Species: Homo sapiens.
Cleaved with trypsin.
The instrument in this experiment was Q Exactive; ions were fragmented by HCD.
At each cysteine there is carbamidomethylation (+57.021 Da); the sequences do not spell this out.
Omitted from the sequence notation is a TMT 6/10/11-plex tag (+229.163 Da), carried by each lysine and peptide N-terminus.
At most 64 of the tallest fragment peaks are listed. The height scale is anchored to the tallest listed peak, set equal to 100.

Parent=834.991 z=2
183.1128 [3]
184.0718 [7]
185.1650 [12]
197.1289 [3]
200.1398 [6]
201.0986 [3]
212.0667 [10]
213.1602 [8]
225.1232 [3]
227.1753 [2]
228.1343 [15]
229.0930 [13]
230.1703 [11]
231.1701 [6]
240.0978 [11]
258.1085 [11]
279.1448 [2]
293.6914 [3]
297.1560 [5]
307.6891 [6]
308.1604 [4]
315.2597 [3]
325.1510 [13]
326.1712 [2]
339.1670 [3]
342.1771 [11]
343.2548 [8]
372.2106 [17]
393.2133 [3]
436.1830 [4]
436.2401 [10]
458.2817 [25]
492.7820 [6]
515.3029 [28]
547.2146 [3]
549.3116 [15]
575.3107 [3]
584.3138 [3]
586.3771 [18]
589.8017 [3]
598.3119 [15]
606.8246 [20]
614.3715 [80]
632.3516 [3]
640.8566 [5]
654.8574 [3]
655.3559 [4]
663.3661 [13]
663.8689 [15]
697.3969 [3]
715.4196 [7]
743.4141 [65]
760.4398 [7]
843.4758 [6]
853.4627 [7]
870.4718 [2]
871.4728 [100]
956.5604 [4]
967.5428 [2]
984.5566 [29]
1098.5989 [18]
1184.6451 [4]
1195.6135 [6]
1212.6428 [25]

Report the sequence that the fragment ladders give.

Precursor m/z 834.991 at 2+ works out to 1667.967 Da neutral mass.

b series (read from the N-terminus; start 1.007, a proton):
b1 343.2548: +342.2475 = L/I with the terminal +229.16
b2 458.2817: +115.0269 = D
b3 515.3029: +57.0212 = G
b4 614.3715: +99.0686 = V
b5 743.4141: +129.0426 = E
b6 871.4728: +128.0587 = Q
b7 984.5566: +113.0838 = L/I
b8 1098.5989: +114.0423 = N
b9 1212.6428: +114.0439 = N
Between the last b ion and the whole peptide (MH+ - H2O): 438.32 = a stretch of undetermined residues

These singly charged ions give only part of the sequence: LDGVEQLNN(438.32 Da). Read L as L or I.

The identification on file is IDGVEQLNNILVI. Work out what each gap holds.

438.32 = ILVI (calculated 438.321)
Whole peptide: calculated 1667.966 Da, measured 1667.967.

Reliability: firm, 99%
Explained peaks: 871.4728 [b6+]; 614.3715 [b4+]; 743.4141 [b5+]; 984.5566 [b7+]; 515.3029 [b3+]; 458.2817 [b2+]; 1212.6428 [b9+]; 586.3771 [a4+]; 1098.5989 [b8+]; 228.1343 [internal-LN]; 229.0930 [internal-NN]; 240.0978 [internal-EQ-H2O]; 342.1771 [internal-LNN]; 230.1703 [tag ion]; 258.1085 [internal-EQ]; 213.1602 [y2-H2O+]; 343.2548 [b1+]; 853.4627 [b6-H2O+]; 715.4196 [a5+]; 200.1398 [internal-LN-CO]; 843.4758 [a6+]; 1195.6135 [b9-NH3+]; 231.1701 [y2+]; 956.5604 [a7+]; 1184.6451 [a9+]; 315.2597 [a1+]; 201.0986 [internal-NN-CO]; 227.1753 [internal-IL]